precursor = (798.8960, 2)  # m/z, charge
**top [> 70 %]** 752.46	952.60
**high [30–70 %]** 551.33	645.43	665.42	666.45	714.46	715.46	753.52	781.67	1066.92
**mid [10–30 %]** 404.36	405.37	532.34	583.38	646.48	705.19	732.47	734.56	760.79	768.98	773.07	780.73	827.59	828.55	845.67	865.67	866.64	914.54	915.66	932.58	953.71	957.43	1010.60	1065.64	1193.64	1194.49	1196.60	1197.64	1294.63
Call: DWVMLSLSNFTQR (prob. 99%)
Precursor error: +0.5 ppm | Explained intensity: 68% | Bonds covered: 9 of 12 | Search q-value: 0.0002 | Protein match: Huntingtin (Htt, P42859) | Location: 3011-3023
Fragment matches: y3 at 404.36 | y4 at 551.33 | y5 at 665.42 | y6 at 752.46 | y7 at 865.67 | y8 at 952.60 | y9 at 1065.64 | y10 at 1196.60 | b4 at 532.34 | b5 at 645.43 | b6 at 732.47 | b7 at 845.67 | b8 at 932.58 | b10 at 1193.64 | b11 at 1294.63 | y6-H2O at 734.56 | b6-H2O at 714.46 | b7-H2O at 827.59 | b8-H2O at 914.54 | b5 isotope at 646.48 | y6 isotope at 753.52 | b7-H2O isotope at 828.55 | y7 isotope at 866.64 | b8-H2O isotope at 915.66 | y8 isotope at 953.71

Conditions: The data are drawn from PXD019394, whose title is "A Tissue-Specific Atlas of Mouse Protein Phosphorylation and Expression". The biological material was derived from Mus musculus. Sample details: run type: fraction series; material: brain; extract: whole proteome, in-gel tryptic digest; fraction: 2. Digestion: trypsin. Fragmentation was carried out by CID, with LTQ Orbitrap as the instrument. Fragment tolerance: 0.5 m/z.